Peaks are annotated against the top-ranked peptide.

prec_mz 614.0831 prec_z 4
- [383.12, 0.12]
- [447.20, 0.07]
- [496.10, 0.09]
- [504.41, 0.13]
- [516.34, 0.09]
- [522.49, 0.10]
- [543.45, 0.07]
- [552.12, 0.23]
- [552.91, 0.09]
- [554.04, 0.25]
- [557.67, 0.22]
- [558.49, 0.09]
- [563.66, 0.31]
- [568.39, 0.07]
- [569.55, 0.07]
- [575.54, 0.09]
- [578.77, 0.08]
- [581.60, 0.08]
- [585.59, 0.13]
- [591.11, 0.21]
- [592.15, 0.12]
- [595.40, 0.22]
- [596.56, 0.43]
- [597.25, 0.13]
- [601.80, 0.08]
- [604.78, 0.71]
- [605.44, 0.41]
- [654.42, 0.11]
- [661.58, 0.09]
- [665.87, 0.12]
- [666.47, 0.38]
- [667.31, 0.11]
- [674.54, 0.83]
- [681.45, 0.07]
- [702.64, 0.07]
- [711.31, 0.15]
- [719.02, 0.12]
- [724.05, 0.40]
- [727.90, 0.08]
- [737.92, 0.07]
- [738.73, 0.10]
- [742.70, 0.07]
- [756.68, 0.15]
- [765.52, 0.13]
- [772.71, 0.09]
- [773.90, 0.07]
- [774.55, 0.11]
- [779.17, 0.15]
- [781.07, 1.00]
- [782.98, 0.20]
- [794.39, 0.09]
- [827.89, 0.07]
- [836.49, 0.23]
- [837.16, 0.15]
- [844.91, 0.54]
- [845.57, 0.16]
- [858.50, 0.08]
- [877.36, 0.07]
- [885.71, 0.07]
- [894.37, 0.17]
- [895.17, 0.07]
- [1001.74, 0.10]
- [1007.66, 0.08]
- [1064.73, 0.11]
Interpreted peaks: 674.54 -> y12^2 | 724.05 -> y13^2 | 781.07 -> y14^2 | 844.91 -> y15^2 | 563.66 -> y15^3 | 894.37 -> y16^2 | 711.31 -> y19^3 | 756.68 -> y20^3 | 666.47 -> b6 | 765.52 -> b7 | 447.20 -> b8^2 | 1007.66 -> b9 | 504.41 -> b9^2 | 554.04 -> b10^2 | 601.80 -> b11-H2O^2 | 667.31 -> b6 M+1
Suggested sequence: DAK[Label:13C(6)15N(2)]FPVVQNVNAQGETDK[Label:13C(6)15N(2)]EVIK[Label:13C(6)15N(2)] (0.99)
Mods: a heavy SILAC label on K3, a heavy SILAC label on K18 and a heavy SILAC label on K22
Mass error: +0.4 ppm
Bond coverage: 7 of 21
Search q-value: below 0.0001

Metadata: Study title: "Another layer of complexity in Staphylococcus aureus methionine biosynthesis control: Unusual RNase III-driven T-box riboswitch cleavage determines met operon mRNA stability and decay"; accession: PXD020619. Source organism: Staphylococcus aureus subsp. aureus str. Newman. Proteolysis was carried out with trypsin. Fragmentation was carried out by CID. MS2 resolution: low (0.5 m/z tolerance).